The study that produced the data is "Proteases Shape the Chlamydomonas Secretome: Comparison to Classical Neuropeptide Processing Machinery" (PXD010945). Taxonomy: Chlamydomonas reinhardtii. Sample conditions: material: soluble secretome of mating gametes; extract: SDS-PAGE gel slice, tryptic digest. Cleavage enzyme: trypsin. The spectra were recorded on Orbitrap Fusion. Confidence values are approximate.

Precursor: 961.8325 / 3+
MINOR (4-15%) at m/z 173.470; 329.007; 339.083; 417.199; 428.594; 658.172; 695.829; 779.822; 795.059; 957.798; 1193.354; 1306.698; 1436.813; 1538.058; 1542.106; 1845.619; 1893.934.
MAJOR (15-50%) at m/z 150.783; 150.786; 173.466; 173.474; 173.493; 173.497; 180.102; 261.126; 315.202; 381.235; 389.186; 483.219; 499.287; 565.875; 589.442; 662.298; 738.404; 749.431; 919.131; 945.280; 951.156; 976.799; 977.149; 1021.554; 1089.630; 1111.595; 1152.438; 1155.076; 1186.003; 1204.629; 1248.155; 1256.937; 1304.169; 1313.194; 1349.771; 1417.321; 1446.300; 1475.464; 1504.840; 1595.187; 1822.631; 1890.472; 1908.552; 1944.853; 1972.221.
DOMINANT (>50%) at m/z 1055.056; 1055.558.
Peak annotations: y3 (315.202); y5 (499.287); y7 (749.431); y19^2 (1055.056); y20^2 (1111.595); y21^2 (1204.629); y22^2 (1248.155); b2 (261.126); b3 (389.186); b5 (662.298); int(PANEA) (483.219); y19^2 13C (1055.558)
Best candidate: IM(ox)QSWLPANEALLEM(ox)IVYHLPSPAK
Confidence in the match: high
Elemental formula: C132H207N31O37S2
Calculated monoisotopic mass: 2882.4711 Da
Error: +1.6 ppm
Matched intensity: 32%
Bonds covered: 8 of 24
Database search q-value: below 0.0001
Protein match: Elongation factor Tu, chloroplastic (CHLRE_12g516200v5, A8JHX9)
Position in protein: 323-347
Protein's organism: Chlamydomonas reinhardtii
Observed mass: 2882.476 Da
Order not shown by the fragments: I1-M2, P7-Y18, H19-L20, P21-S22, P23-K25